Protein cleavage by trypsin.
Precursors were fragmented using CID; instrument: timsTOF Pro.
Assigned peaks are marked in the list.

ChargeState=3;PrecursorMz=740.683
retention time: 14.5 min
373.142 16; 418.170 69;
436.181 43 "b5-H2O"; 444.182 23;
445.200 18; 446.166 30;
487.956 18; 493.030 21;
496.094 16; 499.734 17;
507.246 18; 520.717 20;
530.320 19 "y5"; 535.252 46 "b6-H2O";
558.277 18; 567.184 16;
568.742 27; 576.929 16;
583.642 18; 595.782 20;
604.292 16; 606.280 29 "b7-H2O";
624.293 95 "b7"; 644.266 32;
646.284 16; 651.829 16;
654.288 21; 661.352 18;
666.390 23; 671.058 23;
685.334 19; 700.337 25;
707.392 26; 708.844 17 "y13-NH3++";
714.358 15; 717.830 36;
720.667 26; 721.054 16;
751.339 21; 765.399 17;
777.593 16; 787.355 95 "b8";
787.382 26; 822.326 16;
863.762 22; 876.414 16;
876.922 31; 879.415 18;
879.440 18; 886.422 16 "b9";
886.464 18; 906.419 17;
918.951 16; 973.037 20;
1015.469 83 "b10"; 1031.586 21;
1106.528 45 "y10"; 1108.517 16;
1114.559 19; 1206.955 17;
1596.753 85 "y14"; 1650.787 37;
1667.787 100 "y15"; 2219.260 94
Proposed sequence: [-17.0265]-QGPTSVAYVEVNNNSM[+15.9949]LNVGK
ID confidence: good, 90%
Other contenders: none
Formula: C94H150N26O34S
Intensity explained: 36%
Cleavages seen: 7 of 20
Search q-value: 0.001
Precursor neutral mass: 2219.027 Da
Order taken from the database: Q1-V6, N12-M16, L17-K21